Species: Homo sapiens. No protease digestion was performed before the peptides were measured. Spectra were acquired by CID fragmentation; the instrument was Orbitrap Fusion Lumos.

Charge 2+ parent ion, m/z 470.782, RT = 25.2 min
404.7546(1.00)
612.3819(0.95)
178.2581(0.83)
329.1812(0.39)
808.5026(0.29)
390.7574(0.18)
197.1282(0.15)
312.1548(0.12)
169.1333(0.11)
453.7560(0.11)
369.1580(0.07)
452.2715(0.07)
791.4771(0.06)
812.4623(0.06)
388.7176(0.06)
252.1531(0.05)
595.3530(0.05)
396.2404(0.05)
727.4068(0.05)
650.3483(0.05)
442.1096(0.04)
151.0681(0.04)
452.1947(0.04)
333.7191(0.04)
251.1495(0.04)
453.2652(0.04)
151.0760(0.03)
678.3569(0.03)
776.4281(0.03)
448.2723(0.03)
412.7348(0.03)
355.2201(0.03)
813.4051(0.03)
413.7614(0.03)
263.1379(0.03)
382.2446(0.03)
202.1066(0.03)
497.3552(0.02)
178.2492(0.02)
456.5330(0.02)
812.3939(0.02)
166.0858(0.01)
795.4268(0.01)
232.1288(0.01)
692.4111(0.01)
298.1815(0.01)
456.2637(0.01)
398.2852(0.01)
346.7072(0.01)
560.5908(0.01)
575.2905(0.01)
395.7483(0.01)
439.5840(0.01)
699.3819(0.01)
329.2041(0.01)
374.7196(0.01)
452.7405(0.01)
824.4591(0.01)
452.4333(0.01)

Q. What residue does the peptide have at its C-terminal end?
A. That is asparagine (N).

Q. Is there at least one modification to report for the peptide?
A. Negative.

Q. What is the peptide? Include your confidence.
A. KLRVDPVN (99%)

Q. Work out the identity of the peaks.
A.
ion	m/z
b7^2	404.75
b5	612.38
y3	329.18
b7	808.50
PV internal	197.13
y3-NH3	312.15
PV-CO internal	169.13
b7-NH3	791.48
y7	812.46
b5-NH3	595.35
b7-NH3^2	396.24
b6^2	355.22
b4	497.36
y2	232.13
b6-NH3	692.41
b5-NH3^2	298.18
b3	398.29
b6-NH3^2	346.71
b7-H2O^2	395.75
y6	699.38

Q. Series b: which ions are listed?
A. b3, b4, b5, b6 and b7.

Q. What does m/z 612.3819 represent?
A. Identity of m/z 612.3819: b5 - the first 5 residues (KLRVD), charge 1+.

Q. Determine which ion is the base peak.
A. The peak at m/z 404.7546 comes from b7^2, that is, the first 7 residues (KLRVDPV), charge 2+.

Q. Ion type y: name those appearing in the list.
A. y2, y3, y6 and y7.